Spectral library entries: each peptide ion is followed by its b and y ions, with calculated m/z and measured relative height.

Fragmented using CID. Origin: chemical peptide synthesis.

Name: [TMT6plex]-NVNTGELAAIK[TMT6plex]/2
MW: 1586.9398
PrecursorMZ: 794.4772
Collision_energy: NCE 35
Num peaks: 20
344.213 539 b1
376.276 999 y1
443.282 440 b2
489.360 569 y2
557.324 420 b3
560.397 619 y3
631.434 639 y4
658.372 320 b4
715.394 280 b5
744.518 599 y5
844.436 769 b6
873.561 120 y6
930.582 509 y7
957.520 519 b7
1028.557 639 b8
1031.630 380 y8
1099.594 719 b9
1145.673 639 y9
1212.679 679 b10
1244.741 310 y10

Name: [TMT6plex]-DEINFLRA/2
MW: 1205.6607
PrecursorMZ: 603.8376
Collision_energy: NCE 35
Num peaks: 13
246.156 38 y2
345.197 653 b1
359.240 77 y3
474.240 807 b2
506.309 154 y4
559.314 999 b7(2+)
587.324 461 b3
620.352 192 y5
701.367 999 b4
733.436 653 y6
848.435 999 b5
862.478 692 y7
961.519 461 b6

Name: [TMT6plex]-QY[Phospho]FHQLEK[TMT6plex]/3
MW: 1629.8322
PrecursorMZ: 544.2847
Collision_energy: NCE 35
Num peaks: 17
358.229 20 b1
373.734 40 y4(2+)
376.276 430 y1
442.264 70 y5(2+)
443.197 370 b4(2+)
505.318 609 y2
507.226 999 b5(2+)
515.798 569 y6(2+)
563.768 230 b6(2+)
601.258 40 b2
618.402 569 y3
628.289 270 b7(2+)
637.313 80 y7(2+)
746.461 200 y4
748.327 120 b3
883.520 10 y5
885.386 200 b4

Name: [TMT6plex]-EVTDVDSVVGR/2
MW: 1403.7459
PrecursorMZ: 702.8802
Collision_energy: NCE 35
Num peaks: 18
331.209 50 y3
359.213 160 b1
430.277 40 y4
458.281 80 b2
517.309 999 y5
559.329 60 b3
632.336 60 y6
674.356 629 b4
731.405 490 y7
773.424 70 b5
846.432 60 y8
888.451 819 b6
947.479 170 y9
975.483 80 b7
1046.548 200 y10
1074.552 70 b8
1173.620 50 b9
1230.641 50 b10